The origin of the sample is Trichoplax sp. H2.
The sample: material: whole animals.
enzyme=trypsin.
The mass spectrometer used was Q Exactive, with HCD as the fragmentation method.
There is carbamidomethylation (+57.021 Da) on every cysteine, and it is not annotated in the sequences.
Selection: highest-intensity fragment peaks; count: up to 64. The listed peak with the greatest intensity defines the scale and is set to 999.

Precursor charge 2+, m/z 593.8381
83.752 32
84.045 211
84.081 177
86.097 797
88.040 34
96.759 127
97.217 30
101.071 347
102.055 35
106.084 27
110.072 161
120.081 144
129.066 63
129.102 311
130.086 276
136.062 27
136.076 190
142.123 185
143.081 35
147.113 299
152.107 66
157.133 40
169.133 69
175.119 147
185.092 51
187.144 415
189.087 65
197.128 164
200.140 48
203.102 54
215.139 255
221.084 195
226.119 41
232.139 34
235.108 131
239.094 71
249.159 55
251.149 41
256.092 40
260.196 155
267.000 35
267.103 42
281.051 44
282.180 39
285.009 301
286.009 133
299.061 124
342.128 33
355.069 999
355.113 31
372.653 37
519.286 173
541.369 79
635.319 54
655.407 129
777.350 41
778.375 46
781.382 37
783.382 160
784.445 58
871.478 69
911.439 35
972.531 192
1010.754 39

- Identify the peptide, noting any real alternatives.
  LTTSENPAILK (secure)

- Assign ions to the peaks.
  imm(E-H2O) 84.045; imm(K-NH3) 84.081; imm(L/I) 86.097; imm(E) 102.055; y1-H2O 129.102; y1-NH3 130.086; y1 147.113; a2 187.144; b2-H2O 197.128; b2 215.139; y2 260.196; int(PAI) 282.180; y5 541.369; y6 655.407; y7 784.445; y8 871.478; y9 972.531

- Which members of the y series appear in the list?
  y1, y2, y5, y6, y7, y8 and y9.

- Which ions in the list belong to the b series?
  b2.

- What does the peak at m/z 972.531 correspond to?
  It is y9 at m/z 972.531: the last 9 residues (TSENPAILK), charge 1+.

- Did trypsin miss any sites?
  No, none.